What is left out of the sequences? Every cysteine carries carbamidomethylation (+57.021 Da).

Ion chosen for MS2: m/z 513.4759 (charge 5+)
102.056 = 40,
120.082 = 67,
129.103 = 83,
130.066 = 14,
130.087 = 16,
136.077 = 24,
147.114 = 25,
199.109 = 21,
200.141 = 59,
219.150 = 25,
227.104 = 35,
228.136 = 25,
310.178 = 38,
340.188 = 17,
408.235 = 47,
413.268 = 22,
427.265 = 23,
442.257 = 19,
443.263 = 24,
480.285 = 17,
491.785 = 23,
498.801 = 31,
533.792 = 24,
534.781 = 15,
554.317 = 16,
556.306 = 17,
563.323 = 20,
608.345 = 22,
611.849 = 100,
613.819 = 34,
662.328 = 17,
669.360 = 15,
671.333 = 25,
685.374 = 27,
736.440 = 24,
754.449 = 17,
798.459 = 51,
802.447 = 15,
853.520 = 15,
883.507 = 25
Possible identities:
  KEGKPTIVEEDDPELFKQAVYK (near certain, 99%)
PTMs: none
Monoisotopic mass: 2562.3217 Da
Intensity explained: 77%
Cleavages seen: 15 of 21
Residues whose order the peaks leave open: K1-K4, P5-I7, A19-V20
Interpreted peaks:
102.06 → immonium E
120.08 → immonium F
129.10 → y1-H2O
130.09 → y1-NH3
136.08 → immonium Y
147.11 → y1
199.11 → int PT
227.10 → int PE
310.18 → y2
340.19 → int PEL
408.24 → y10 3+
427.27 → b8 2+
442.26 → y7 2+
443.26 → b4
480.29 → y4
491.79 → b9 2+
498.80 → y8 2+
554.32 → y9-H2O 2+
556.31 → b10 2+
563.32 → y9 2+
608.35 → y5
611.85 → y10 2+
613.82 → b11 2+
662.33 → b12-H2O 2+
669.36 → y11 2+
671.33 → b12 2+
736.44 → y6
754.45 → b7
853.52 → b8
883.51 → y7

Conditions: Organism of origin: Homo sapiens. The proteins were cleaved with trypsin. Fragmentation = HCD.